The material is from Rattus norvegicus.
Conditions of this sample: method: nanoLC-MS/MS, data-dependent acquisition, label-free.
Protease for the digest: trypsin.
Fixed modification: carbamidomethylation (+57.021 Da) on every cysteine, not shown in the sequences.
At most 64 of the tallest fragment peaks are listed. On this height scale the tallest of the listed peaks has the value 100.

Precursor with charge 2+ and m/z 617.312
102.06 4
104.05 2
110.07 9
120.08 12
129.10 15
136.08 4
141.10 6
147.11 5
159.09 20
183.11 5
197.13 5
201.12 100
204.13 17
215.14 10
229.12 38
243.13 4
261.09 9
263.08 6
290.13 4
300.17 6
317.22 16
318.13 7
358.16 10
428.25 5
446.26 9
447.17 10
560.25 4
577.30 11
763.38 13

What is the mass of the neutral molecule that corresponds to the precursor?
Using (m/z − 1.00728) × 2, the mass is 1232.609 Da.

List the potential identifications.
DLEIWMELGK (99%)

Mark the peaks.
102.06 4 Imm-E
104.05 2 Imm-M
110.07 9 ?
120.08 12 ?
129.10 15 y1-18
136.08 4 ?
141.10 6 ?
147.11 5 y1
159.09 20 Imm-W
183.11 5 ?
197.13 5 ?
201.12 100 a2
204.13 17 y2
215.14 10 internal LE-28
229.12 38 b2
243.13 4 internal LE
261.09 9 internal ME
263.08 6 ?
290.13 4 internal WM-28
300.17 6 internal IW
317.22 16 y3
318.13 7 internal WM
358.16 10 b3
428.25 5 y4-18
446.26 9 y4
447.17 10 internal WME
560.25 4 internal EIWM
577.30 11 y5
763.38 13 y6

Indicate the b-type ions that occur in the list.
b2 and b3.

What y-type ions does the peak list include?
y1, y2, y3, y4, y5 and y6.